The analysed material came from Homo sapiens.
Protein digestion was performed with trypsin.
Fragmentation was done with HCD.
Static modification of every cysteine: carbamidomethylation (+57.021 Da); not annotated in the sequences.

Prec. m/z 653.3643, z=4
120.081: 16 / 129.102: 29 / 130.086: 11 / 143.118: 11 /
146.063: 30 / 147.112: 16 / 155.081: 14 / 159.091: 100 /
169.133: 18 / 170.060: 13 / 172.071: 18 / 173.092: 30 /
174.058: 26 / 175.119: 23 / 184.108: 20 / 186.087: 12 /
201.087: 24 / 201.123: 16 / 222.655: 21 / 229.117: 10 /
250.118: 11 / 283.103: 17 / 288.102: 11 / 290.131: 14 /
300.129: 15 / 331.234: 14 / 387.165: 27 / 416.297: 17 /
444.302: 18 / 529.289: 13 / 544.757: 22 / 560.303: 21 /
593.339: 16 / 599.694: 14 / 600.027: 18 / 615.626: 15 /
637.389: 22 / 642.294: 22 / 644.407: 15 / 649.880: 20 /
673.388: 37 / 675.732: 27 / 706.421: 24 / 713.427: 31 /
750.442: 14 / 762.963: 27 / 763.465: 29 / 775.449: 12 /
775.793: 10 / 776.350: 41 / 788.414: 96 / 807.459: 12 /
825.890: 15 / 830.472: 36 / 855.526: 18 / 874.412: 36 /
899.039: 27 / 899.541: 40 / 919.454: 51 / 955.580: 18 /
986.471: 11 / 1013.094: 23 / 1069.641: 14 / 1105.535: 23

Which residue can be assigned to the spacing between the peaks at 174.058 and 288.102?
The difference is 114.044, which corresponds to asparagine (N), residue mass 114.043.

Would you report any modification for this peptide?
Yes. To be listed: acetylation on the N-terminus.

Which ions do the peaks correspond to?
146.063 a1, 174.058 b1, 175.119 y1, 222.655 y3 2+, 288.102 b2, 300.129 internal NGQ, 444.302 y3, 529.289 y9 2+, 593.339 y10 2+, 599.694 y16 3+, 600.027 y16 3+ isotope, 637.389 y17 3+, 649.880 y11 2+, 675.732 y18 3+, 706.421 y12 2+, 713.427 y19 3+, 762.963 y13 2+, 763.465 y13 2+ isotope, 855.526 y15 2+, 899.039 y16 2+, 899.541 y16 2+ isotope, 955.580 y17 2+, 1013.094 y18 2+, 1069.641 y19 2+

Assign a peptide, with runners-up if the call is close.
(+42.01)-MNGQLDLSGKLIIKAQLGEDIRR [almost certain, 99%]

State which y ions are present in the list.
y1, y3, y9, y10, y11, y12, y13, y15, y16, y17, y18 and y19.

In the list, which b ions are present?
b1 and b2.

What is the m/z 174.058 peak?
m/z: 174.058 | Ion: b1 | Description: the first residue (M), charge 1+

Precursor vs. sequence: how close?
m/z (calc) = 653.3654; error = -1.6 ppm.